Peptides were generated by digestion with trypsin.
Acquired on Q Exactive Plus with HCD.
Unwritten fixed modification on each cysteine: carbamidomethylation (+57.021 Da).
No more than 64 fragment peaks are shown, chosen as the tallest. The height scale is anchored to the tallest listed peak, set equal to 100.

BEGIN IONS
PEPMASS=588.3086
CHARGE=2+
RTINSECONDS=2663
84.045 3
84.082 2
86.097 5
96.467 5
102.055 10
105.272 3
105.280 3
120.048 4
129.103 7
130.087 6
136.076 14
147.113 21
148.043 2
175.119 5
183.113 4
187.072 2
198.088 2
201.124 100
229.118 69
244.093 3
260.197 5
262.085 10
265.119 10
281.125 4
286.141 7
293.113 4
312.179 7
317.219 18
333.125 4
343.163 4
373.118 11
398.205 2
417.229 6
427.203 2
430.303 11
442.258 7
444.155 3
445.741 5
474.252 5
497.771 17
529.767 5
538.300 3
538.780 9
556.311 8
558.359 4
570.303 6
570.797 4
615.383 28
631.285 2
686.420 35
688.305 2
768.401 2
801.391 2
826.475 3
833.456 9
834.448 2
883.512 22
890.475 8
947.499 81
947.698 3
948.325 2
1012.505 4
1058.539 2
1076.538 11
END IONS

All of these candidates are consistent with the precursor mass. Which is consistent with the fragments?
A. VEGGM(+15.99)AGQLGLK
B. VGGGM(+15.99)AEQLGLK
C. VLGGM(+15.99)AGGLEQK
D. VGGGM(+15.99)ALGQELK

Answer A: VEGGM(+15.99)AGQLGLK. Matched b and y ions per candidate: 17 for A, 7 for B, 3 for C and 4 for D.

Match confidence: 99%
Identified fragments: y1 = 147.113, y2 = 260.197, y3 = 317.219, y4 = 430.303, y5 = 558.359, y6 = 615.383, y7 = 686.420, y8 = 833.456, y8^2 = 417.229, y9 = 890.475, y9^2 = 445.741, y10 = 947.499, y10^2 = 474.252, y11 = 1076.538, b2 = 229.118, b3 = 286.141, b4 = 343.163, y1-H2O = 129.103, y1-NH3 = 130.087, y9-CH4SO = 826.475, y11-H2O = 1058.539, y11-H2O^2 = 529.767, a2 = 201.124, precursor-CH4SO^2 = 556.311, int EG = 187.072, int EGG = 244.093, int GGM(+15.99) = 262.085, int GGM(+15.99)A = 333.125, immonium E-H2O = 84.045, immonium K-NH3 = 84.082, immonium L/I = 86.097, immonium E = 102.055